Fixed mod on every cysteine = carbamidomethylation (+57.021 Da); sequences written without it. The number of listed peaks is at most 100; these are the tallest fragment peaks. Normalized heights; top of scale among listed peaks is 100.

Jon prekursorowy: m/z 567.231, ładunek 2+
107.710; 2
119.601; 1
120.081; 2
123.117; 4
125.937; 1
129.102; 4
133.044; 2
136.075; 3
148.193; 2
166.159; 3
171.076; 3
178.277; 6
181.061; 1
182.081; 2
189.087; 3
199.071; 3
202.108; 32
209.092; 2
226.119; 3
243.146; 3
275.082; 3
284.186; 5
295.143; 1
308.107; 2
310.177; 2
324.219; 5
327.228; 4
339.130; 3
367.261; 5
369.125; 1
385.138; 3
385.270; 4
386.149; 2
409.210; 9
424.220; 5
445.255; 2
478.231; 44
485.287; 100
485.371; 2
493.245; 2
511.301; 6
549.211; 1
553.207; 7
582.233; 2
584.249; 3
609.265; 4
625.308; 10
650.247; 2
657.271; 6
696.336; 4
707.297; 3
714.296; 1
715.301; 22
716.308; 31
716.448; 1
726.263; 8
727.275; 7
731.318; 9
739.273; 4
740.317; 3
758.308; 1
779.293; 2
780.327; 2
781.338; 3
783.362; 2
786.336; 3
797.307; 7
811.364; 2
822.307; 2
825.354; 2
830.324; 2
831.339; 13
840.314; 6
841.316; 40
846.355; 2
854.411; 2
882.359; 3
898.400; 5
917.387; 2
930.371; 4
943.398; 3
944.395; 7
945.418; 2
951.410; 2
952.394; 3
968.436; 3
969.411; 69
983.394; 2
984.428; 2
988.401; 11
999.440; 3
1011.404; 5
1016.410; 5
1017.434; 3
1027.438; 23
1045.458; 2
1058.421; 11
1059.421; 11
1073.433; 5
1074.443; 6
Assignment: ESADFCNKY
Assignment confidence: 99%
Elemental formula: C48H68N12O18S
Explained intensity: 37%
Protein: Acetyl-coenzyme A transporter 1 (SLC33A1, O00400)
Species: Homo sapiens
Observed mass: 1132.447 Da
Ion assignments:
  120.08 imm. F
  133.04 imm. C(cam)
  136.08 imm. Y
  182.08 y1
  189.09 a2
  199.07 b2-H2O
  310.18 y2
  385.14 b4-H2O
  409.21 z3+H
  424.22 y3
  584.25 y4
  714.30 y5-NH3
  715.30 z5
  716.31 z5+H
  726.26 c6-H
  727.28 c6
  731.32 y5
  830.32 z6
  831.34 z6+H
  840.31 c7-H
  841.32 c7
  846.36 y6
  917.39 y7
  952.39 b8
  969.41 c8
  988.40 z8

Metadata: Sample: Homo sapiens. There was no protease digestion in this experiment. Note that the data were acquired on Orbitrap Fusion Lumos with EThcD fragmentation.